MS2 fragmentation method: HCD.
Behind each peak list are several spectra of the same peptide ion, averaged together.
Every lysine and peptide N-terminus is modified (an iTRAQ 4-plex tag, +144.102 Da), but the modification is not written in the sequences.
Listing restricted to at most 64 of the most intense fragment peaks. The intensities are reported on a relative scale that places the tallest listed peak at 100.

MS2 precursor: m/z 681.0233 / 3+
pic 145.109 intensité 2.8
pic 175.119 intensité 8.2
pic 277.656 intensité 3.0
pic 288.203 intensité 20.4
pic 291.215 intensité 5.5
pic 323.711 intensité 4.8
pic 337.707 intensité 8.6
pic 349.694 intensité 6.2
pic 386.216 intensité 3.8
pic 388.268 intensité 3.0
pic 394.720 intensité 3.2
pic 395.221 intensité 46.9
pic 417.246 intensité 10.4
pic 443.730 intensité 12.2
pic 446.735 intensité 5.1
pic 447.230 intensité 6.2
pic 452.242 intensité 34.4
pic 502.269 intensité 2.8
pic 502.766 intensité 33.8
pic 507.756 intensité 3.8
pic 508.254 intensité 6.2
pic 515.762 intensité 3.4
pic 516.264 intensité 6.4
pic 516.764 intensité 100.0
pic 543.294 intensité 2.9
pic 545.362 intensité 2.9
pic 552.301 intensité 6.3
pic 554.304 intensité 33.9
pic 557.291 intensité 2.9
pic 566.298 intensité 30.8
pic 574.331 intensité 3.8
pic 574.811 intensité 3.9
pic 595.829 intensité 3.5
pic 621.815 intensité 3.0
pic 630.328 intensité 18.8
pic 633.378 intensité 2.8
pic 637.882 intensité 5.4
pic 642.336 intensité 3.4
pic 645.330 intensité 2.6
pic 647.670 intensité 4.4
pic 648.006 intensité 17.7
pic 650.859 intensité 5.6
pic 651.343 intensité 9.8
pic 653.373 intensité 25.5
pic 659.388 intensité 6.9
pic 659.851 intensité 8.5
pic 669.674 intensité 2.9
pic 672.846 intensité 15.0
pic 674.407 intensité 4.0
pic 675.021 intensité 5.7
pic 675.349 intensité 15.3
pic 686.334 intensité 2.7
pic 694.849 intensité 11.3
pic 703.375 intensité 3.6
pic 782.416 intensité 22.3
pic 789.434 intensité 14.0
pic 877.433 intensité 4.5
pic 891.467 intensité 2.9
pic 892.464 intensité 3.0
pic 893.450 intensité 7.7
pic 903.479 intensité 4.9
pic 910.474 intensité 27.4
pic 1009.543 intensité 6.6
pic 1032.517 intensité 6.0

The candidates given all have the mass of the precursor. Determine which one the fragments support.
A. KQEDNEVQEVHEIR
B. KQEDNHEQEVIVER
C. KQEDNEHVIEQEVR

A, sequence KQEDNEVQEVHEIR. How many b and y ions does each candidate match? 22 for A, 8 for B and 11 for C.

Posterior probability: 0.99
Interpreted peaks:
  145.109 cleaved tag
  175.119 y1
  277.656 y4 2+
  288.203 y2
  337.707 b3 2+
  386.216 b4-H2O 2+
  395.221 b4 2+
  417.246 y3
  443.730 b5-NH3 2+
  446.735 y7-H2O 2+
  447.230 y7-NH3 2+
  452.242 b5 2+
  507.756 b6-H2O 2+
  508.254 b6-NH3 2+
  516.764 b6 2+
  545.362 b2
  554.304 y4
  557.291 b7-H2O 2+
  566.298 b7 2+
  621.815 b8-NH3 2+
  630.328 b8 2+
  653.373 y5
  674.407 b3
  675.021 precursor-H2O 3+
  675.349 precursor-NH3 3+
  686.334 b9-NH3 2+
  694.849 b9 2+
  782.416 y6
  789.434 b4
  877.433 b12 2+
  892.464 y7-H2O
  893.450 y7-NH3
  903.479 b5
  910.474 y7
  1009.543 y8
  1032.517 b6